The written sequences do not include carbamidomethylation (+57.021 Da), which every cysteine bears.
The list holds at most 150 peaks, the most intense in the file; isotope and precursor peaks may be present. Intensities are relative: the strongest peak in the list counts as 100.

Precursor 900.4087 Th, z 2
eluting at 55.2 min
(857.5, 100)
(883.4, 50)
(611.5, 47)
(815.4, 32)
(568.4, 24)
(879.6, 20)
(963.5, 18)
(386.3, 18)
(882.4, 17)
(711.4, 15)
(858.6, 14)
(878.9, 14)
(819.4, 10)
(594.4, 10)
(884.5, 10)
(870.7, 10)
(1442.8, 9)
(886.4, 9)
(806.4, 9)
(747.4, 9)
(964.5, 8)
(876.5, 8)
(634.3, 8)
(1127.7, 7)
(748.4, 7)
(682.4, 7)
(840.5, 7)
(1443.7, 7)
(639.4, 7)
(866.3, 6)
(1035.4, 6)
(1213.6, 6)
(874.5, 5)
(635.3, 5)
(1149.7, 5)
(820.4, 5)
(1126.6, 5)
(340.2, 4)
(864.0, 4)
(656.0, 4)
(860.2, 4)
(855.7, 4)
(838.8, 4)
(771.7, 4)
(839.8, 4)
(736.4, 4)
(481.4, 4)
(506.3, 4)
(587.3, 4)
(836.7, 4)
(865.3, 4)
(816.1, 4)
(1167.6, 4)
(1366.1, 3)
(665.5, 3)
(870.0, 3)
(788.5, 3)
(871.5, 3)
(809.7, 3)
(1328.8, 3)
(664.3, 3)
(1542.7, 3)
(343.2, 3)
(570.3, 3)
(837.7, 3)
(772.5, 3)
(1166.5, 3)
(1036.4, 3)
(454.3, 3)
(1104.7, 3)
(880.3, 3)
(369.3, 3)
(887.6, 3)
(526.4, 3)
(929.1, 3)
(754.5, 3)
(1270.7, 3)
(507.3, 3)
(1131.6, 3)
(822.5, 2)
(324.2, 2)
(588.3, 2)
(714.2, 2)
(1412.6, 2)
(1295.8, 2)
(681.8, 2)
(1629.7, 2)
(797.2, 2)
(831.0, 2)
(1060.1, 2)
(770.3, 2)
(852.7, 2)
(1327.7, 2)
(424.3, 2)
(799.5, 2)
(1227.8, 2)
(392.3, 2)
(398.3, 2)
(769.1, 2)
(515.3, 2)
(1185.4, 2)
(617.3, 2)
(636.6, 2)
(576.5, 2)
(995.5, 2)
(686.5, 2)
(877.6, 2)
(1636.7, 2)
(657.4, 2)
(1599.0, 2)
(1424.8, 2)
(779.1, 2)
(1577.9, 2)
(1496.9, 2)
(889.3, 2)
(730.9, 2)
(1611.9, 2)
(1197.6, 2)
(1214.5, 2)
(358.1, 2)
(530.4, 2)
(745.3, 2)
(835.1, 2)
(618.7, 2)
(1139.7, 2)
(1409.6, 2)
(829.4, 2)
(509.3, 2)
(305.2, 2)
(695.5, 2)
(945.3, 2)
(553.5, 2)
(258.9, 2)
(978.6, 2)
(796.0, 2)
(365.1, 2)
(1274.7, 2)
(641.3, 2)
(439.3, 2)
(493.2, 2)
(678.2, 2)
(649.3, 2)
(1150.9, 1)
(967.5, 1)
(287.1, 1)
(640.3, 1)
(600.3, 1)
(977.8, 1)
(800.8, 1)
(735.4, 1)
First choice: [+43.0058]-QSVDGGSYSEIQNSSAK (0.85); else another sequence or form (0.15)
Molecular formula: C72H114N22O32
Calculated monoisotopic mass: 1798.7969 Da
Mass error: +3.3 ppm
Matched intensity: 15%
Cleavages seen: 11 of 16
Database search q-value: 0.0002
Protein match: Penicillin-binding protein 1A/1B (ponA, P39793)
Species: Bacillus subtilis
Observed mass: 1798.803 Da
Marked peaks: 340.2 = b3-18, 392.3 = y4, 506.3 = y5, 570.3 = b6-17, 587.3 = b6, 617.3 = y6-17, 634.3 = y6, 664.3 = y13^2+, 747.4 = y7, 819.4 = b8-18, 876.5 = y8, 877.6 = y8 13C, 963.5 = y9, 964.5 = y9 13C, 1035.4 = b10-18, 1126.6 = y10, 1166.5 = b11, 1213.6 = y11, 1214.5 = y11 13C, 1270.7 = y12, 1327.7 = y13, 1442.8 = y14, 1443.7 = y14 13C

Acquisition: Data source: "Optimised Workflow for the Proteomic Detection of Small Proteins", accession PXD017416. Sample: Bacillus subtilis subsp. subtilis str. 168. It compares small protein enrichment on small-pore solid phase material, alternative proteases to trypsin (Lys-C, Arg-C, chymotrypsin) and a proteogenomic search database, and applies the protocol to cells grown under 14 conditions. The sample: strain: 168 trp+; material: cells; extract: Lys-C digest; method: LTQ Orbitrap Elite, CID. The protease here was trypsin. Fragmentation by CID. Expect fragment mass errors of up to 0.5 m/z.